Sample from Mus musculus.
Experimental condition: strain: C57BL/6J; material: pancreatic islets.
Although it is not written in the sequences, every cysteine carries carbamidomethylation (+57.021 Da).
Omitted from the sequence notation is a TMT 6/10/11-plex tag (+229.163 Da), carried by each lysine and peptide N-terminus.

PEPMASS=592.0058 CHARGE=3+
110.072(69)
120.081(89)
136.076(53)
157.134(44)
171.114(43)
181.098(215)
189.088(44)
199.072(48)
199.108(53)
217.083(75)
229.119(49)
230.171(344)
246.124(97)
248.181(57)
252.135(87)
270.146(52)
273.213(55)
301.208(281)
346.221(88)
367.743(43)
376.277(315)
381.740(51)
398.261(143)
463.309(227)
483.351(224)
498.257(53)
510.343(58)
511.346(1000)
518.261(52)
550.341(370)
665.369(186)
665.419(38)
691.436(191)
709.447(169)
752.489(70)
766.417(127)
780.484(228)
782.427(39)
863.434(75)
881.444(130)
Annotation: 376.277 is y1, 463.309 is y2, 550.341 is y3, 665.369 is y4, 766.417 is y5, 881.444 is y6, 301.208 is b1, 398.261 is b2, 511.346 is b3, 709.447 is b5, 780.484 is b6, 863.434 is y6-18, 691.436 is b5-18, 273.213 is a1, 483.351 is a3, 752.489 is a6, 171.114 is int. PT-28, 181.098 is int. PT-18, 189.088 is int. DT-28, 199.072 is int. DT-18, 199.108 is int. PT, 217.083 is int. DT, 229.119 is int. LD, 252.135 is int. PTA-18, 270.146 is int. PTA, 498.257 is int. PTALD, 230.171 is whole tag
Peptide call: APIPTALDTN[Deamidated]SSK
Probability: 99%
Alternative assignments: none
Modified residues: deamidation on N10; Formula: C72[13C]8H134N16[15N]2O26; Cleavages seen: 11 of 12; Taxon: Mus musculus; Precursor neutral mass: 1772.996 Da; Stretches of unproven order: P4-T5